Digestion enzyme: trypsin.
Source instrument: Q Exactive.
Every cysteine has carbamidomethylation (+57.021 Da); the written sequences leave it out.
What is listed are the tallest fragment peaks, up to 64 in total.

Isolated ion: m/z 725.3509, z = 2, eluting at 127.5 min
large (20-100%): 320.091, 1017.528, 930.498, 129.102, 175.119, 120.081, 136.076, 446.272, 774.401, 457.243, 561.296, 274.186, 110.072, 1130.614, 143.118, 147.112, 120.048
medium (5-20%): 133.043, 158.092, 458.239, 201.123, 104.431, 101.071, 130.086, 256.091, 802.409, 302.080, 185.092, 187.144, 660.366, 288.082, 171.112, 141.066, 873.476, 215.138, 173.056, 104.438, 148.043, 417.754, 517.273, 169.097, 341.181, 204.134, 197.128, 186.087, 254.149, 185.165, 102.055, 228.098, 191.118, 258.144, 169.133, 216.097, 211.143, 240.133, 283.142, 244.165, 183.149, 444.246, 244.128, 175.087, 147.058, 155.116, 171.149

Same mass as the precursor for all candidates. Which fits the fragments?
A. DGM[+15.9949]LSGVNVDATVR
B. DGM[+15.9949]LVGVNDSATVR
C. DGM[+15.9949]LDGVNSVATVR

A (DGM[+15.9949]LSGVNVDATVR).

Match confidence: 99%
Explained peaks: 158.092 -> y1-NH3, 173.056 -> b2, 175.119 -> y1, 201.123 -> internal-LS, 240.133 -> internal-LSG-H2O, 244.128 -> internal-SGV, 256.091 -> b3-CH4SO, 258.144 -> internal-LSG, 274.186 -> y2, 302.080 -> b3-H2O, 320.091 -> b3, 446.272 -> y4, 457.243 -> y9-NH3 2+, 561.296 -> y5, 660.366 -> y6, 774.401 -> y7, 873.476 -> y8, 930.498 -> y9, 1017.528 -> y10, 1130.614 -> y11